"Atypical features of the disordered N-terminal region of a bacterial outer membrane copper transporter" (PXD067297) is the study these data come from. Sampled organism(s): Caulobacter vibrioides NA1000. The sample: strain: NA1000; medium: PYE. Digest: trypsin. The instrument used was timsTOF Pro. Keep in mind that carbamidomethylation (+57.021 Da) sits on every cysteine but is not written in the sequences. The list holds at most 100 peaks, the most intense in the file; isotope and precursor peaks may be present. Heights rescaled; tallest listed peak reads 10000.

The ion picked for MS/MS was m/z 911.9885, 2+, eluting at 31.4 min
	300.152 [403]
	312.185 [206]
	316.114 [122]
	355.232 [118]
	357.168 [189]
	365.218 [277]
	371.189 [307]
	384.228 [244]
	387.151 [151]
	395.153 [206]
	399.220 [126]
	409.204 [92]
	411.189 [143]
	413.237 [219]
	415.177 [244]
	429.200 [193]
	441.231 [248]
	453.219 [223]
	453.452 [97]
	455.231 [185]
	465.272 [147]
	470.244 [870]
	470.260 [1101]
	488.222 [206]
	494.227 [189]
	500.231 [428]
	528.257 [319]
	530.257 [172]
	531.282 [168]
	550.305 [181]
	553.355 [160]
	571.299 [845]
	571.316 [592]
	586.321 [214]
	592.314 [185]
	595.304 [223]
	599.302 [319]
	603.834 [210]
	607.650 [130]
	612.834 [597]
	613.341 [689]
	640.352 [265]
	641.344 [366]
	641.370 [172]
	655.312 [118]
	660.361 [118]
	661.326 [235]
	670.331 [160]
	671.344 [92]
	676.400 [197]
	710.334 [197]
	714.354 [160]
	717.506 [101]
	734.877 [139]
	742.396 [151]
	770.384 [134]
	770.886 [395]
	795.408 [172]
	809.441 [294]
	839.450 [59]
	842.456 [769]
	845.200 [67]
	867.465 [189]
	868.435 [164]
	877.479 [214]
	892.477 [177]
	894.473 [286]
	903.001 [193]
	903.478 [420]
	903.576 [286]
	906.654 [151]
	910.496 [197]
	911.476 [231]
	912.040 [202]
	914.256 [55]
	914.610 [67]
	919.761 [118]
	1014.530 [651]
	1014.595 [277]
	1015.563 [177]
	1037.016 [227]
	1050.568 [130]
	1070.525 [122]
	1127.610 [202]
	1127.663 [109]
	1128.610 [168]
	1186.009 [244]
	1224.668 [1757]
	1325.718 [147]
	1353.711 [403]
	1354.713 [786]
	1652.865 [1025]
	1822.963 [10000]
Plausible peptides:
- AVLADEPLTATTGIGHTR 99%
Chemical formula: C78H131N23O27
Monoisotopic mass: 1821.9585 Da
Precursor mass error: +2.2 ppm
Matched intensity: 61%
Cleavages seen: 10 of 17
From protein: Glutamine--fructose-6-phosphate aminotransferase [isomerizing] (glmS, Q9ABV2)
Observed mass: 1821.962 Da
Termini: one end was not made by the enzyme
What each peak is:
ion	m/z
y(4)	470.244
y(6)	640.352
y(8)	842.456
y(10)	1014.530
y(11)	1127.610
y(12)	1224.668
y(12)²⁺	612.834
y(14)²⁺	734.877
y(15)²⁺	770.384
y(16)	1652.865
b(4)	355.232
b(5)	470.260
b(6)	599.302
b(8)	809.441
b(14)	1353.711
y(4)-NH3	453.219
y(12)-H2O²⁺	603.834
y(17)-H2O²⁺	867.465
b(9)-H2O	892.477
precursor-NH3²⁺	903.478
precursor	1822.963
internal-LAD	300.152
internal-ADE	316.114
internal-VLAD	399.220
internal-LADE	429.200
internal-EPLT	441.231
y(12)²⁺+i	613.341
y(11)+i	1128.610